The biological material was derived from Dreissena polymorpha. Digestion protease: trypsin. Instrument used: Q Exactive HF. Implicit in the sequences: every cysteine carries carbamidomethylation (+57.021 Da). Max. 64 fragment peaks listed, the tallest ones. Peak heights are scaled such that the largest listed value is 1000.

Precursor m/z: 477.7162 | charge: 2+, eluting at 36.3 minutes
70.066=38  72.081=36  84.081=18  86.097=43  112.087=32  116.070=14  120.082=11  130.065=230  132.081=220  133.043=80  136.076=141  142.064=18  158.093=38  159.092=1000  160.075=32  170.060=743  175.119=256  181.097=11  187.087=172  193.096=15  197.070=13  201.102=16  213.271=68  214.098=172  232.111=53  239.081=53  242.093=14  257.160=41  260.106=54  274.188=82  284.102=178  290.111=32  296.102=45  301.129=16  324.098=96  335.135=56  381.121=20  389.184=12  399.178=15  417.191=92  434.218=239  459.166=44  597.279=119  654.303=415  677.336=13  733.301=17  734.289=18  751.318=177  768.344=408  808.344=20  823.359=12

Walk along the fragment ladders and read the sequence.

Charge 2+ and m/z 477.7162 put the neutral mass of the precursor at 953.418 Da.

Start at 19.018 (water plus a proton) and follow the y series from the C-terminus:
y1 175.119: +156.101 = R
y2 274.188: +99.069 = V
y3 434.218: +160.030 = C(+57.02)
y4 597.279: +163.061 = Y
y5 654.303: +57.024 = G
y6 768.344: +114.041 = N
Remainder from the last y ion to MH+: 186.08 = W

This spectrum was matched to WNGYCVR, which has a computed mass of 953.418 Da.

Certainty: 99%
Assignments: W immonium = 159.092; y5 = 654.303; y6 = 768.344; y1 = 175.119; y3 = 434.218; b2-NH3 = 284.102; y6-NH3 = 751.318; Y immonium = 136.076; y4 = 597.279; int YC = 324.098; y3-NH3 = 417.191; y2 = 274.188; C(cam) immonium = 133.043; int NGY = 335.135; int CV = 260.106; int CV-CO = 232.111; y2-NH3 = 257.160; y1-NH3 = 158.093; V immonium = 72.081; R-NH3 immonium = 112.087; int GYC = 381.121; b2 = 301.129